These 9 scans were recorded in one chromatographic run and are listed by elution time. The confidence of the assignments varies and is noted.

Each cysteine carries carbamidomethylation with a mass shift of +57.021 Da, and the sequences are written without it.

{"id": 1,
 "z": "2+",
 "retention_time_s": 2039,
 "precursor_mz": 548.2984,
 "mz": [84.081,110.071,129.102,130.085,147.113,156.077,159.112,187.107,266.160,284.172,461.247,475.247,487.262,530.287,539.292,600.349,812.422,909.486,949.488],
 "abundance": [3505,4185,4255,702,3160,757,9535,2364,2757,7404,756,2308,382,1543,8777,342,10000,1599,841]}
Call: SVSGRLPN[Deamidated]HK
Posterior probability: 99%
Interpreted peaks: b(8) = 812.422; a(2) = 159.112; prec-18(2+) = 539.292; y(2) = 284.172; y(1)-18 = 129.102; imm(H) = 110.071; imm(K-17) = 84.081; y(1) = 147.113; y(2)-18 = 266.160; b(2) = 187.107; b(9)(2+) = 475.247; y(8) = 909.486; b(9) = 949.488; y(1)-17 = 130.085; b(5) = 487.262; b(6) = 600.349

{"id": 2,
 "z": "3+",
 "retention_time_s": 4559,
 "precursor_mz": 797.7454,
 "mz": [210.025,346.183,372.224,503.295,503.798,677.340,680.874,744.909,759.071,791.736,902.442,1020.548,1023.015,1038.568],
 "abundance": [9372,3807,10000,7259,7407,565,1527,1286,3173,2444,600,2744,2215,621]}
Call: DRAPSVLVAEKGHQEIQADGNR as its M+1 isotope
Posterior probability: 60%
Interpreted peaks: y(3) = 346.183; y(21)(3+) = 759.071; b(10)-18 = 1020.548; prec-17(3+) = 791.736; b(19)(2+) = 1023.015; b(13)(2+) = 680.874; b(14)(2+) = 744.909; b(10) = 1038.568; y(8) = 902.442

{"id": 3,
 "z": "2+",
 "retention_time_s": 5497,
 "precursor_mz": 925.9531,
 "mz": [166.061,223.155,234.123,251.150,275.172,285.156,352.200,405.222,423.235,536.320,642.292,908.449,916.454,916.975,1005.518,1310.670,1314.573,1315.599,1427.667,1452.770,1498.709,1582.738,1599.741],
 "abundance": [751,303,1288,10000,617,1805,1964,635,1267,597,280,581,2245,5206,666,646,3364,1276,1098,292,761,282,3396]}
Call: LHTAISDLEVENHDEK as its M+1 isotope
Posterior probability: 90%
Interpreted peaks: b(2) = 251.150; y(14) = 1599.741; y(11) = 1314.573; prec-18(2+) = 916.454; b(3) = 352.200; b(4) = 423.235; y(12) = 1427.667; y(13) = 1498.709; b(4)-18 = 405.222; b(5) = 536.320; a(2) = 223.155; y(14)-17 = 1582.738; y(5) = 642.292

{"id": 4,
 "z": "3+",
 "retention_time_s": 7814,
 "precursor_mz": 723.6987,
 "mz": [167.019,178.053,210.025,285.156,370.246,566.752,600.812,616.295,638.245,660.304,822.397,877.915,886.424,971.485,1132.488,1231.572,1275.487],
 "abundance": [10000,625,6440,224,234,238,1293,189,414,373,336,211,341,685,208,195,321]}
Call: GGIGLQDAIIVKDNN[Deamidated]GQEGNR
Posterior probability: 75%
Next best: GGIGLQDAIIVKDN[Deamidated]NGQEGNR, 15%
The doubt is over which residue is modified.
Interpreted peaks for the first candidate: y(18)(2+) = 971.485; y(6) = 660.304; y(16)(2+) = 886.424; y(15)(2+) = 822.397; y(10)(2+) = 566.752; b(4) = 285.156; y(16)-17(2+) = 877.915; y(10) = 1132.488; y(11) = 1231.572; y(11)(2+) = 616.295

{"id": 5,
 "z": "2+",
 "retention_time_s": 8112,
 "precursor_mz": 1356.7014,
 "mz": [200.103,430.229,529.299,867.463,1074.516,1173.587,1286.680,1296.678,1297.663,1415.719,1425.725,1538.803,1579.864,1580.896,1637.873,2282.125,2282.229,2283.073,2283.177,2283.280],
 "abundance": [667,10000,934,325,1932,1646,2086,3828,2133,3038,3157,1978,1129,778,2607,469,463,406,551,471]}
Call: AQISDKTCAVVIEPIQGESGVVPADK as its M+1 isotope
Posterior probability: 90%
Interpreted peaks: y(4) = 430.229; y(13) = 1296.678; y(14) = 1425.725; b(13) = 1415.719; y(16) = 1637.873; b(12) = 1286.680; y(15) = 1538.803; b(10) = 1074.516; b(11) = 1173.587; y(5) = 529.299; b(2) = 200.103

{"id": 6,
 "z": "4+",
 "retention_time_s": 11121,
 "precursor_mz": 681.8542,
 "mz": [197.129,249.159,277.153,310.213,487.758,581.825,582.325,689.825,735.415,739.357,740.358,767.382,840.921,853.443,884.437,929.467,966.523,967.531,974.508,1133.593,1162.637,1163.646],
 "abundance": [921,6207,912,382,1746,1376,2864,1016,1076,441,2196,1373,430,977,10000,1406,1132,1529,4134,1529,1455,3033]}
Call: GITNLHVPSDVIVDASMPAMIRDSGK as its M+1 isotope
Posterior probability: 60%
Interpreted peaks: y(9) = 974.508; y(9)(2+) = 487.758; b(11) = 1133.593; b(7) = 735.415; y(13)(2+) = 689.825; y(14)(2+) = 739.357

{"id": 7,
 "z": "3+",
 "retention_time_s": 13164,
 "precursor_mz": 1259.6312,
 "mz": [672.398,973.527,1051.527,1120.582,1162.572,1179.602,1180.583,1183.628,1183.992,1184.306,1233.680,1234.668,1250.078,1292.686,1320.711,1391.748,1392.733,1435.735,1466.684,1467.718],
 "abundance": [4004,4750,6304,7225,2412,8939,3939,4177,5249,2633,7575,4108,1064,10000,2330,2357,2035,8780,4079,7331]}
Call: VRTDLSSTLFLSDPESYDGGELVIQDTYGVQQIK as its M+3 isotope
Posterior probability: 90%
Interpreted peaks: y(11) = 1292.686; y(10) = 1179.602; b(13) = 1435.735; b(11) = 1233.680; b(10) = 1120.582; y(9) = 1051.527; b(9) = 973.527; y(6) = 672.398; y(10)-17 = 1162.572; y(12) = 1391.748; b(12) = 1320.711

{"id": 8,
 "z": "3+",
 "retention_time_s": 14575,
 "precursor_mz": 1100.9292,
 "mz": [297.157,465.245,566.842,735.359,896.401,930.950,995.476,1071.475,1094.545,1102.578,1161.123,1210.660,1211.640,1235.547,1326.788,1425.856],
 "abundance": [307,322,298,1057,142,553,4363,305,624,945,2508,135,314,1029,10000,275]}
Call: GNSTLFFLVPYPGACIHVPPPPPNQLVLVR as its M+1 isotope
Posterior probability: 55%
Interpreted peaks: y(12) = 1326.788; y(21)(2+) = 1161.123; y(10)(2+) = 566.842; y(13) = 1425.856; y(22)(2+) = 1210.660

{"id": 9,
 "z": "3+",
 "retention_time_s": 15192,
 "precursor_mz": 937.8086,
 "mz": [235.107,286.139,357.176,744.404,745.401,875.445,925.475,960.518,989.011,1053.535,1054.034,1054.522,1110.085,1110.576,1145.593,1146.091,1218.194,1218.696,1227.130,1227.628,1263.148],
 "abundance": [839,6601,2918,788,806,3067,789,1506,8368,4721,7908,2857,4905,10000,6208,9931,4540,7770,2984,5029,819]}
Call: GEVAYALEGAVFNGGSTVQWLRDELK as its M+2 isotope
Posterior probability: 90%
Interpreted peaks: y(21)(2+) 13C = 1146.091; y(18)(2+) = 989.011; y(19)(2+) 13C = 1054.034; b(3) = 286.139; y(21)(2+) = 1145.593; y(22)(2+) 13C = 1227.628; y(20)(2+) = 1110.085; y(19)(2+) = 1053.535; y(15)(2+) = 875.445; y(22)(2+) = 1227.130; b(4) = 357.176; internal-AY = 235.107

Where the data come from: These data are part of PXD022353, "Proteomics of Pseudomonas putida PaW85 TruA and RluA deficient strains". Source species: Pseudomonas putida KT2440. Recorded for this sample: strain: PaW85 (KT2440 isogenic); material: whole cells; genotype: wild type; medium: M9 glucose + casamino acids; time: mid-log phase. The protease used was trypsin. Source instrument: LTQ Orbitrap XL.